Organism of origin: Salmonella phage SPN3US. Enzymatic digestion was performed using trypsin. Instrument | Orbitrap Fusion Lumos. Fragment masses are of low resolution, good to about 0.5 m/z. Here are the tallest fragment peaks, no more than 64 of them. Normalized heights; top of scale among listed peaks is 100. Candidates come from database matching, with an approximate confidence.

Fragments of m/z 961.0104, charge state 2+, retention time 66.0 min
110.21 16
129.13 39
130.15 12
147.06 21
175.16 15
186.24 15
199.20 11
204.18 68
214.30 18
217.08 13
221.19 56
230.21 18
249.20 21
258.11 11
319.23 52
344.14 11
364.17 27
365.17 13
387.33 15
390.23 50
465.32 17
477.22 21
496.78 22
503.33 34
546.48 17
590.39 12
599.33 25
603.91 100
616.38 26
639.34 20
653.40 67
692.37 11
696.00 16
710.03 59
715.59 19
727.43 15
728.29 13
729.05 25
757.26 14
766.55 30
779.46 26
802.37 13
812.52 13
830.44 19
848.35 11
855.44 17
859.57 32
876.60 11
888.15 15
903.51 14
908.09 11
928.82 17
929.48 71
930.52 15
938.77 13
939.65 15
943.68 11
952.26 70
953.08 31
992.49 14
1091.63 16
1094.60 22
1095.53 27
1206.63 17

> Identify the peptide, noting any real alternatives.
DRDLVQQHVDVLLADGK
Match confidence: 99%

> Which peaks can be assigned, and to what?
| m/z | ion |
|---|---|
| 147.06 | y1 |
| 204.18 | y2 |
| 319.23 | y3 |
| 390.23 | y4 |
| 503.33 | y5 |
| 616.38 | y6 |
| 715.59 | y7 |
| 830.44 | y8 |
| 929.48 | y9 |
| 465.32 | y9++ |
| 903.51 | y16++ |
| 387.33 | b3 |
| 599.33 | b5 |
| 727.43 | b6 |
| 855.44 | b7 |
| 992.49 | b8 |
| 496.78 | b8++ |
| 1091.63 | b9 |
| 546.48 | b9++ |
| 1206.63 | b10 |
| 603.91 | b10++ |
| 653.40 | b11++ |
| 710.03 | b12++ |
| 766.55 | b13++ |
| 859.57 | b15++ |
| 888.15 | b16++ |
| 129.13 | y1-H2O |
| 186.24 | y2-H2O |
| 952.26 | parent-H2O++ |
| 110.21 | imm. H |
| 930.52 | y9 iso1 |